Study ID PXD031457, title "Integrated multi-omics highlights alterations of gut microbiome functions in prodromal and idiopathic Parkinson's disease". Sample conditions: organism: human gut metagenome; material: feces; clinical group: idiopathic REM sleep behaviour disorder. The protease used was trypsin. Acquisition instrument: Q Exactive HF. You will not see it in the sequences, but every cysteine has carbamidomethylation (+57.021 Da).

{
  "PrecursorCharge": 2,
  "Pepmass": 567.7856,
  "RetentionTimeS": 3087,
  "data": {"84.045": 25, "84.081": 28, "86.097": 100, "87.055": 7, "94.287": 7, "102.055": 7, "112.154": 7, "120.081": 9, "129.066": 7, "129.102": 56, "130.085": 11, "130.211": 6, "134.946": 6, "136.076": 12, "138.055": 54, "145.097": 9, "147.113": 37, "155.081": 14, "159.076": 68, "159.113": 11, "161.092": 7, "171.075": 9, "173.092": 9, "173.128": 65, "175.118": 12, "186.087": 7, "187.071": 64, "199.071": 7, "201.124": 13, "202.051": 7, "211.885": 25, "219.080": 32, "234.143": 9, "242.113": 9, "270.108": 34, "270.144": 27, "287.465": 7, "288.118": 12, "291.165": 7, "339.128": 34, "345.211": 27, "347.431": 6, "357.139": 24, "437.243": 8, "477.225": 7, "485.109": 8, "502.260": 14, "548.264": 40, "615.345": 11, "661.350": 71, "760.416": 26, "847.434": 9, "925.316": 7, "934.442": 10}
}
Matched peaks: immonium K-NH3 at 84.08; immonium L/I at 86.10; AG internal at 129.07; y1-H2O at 129.10; y1-NH3 at 130.09; AT-CO internal at 145.10; y1 at 147.11; AT-H2O internal at 155.08; a2 at 159.08; AT internal at 173.09; b2 at 187.07; y2 at 234.14; b3-H2O at 270.11; b3 at 288.12; y3 at 291.17; b4-H2O at 357.14; y5 at 477.23; y6 at 548.26; y7 at 661.35; y8 at 760.42
Peptide: DATSVIAS[Formyl]AGSK - 0.85
Modified residues: formylation on S8 | Molecular formula: C46H79N13O20 | Error: +0.2 ppm | Cleavages seen: 9 of 11 | Neutral mass: 1133.557 Da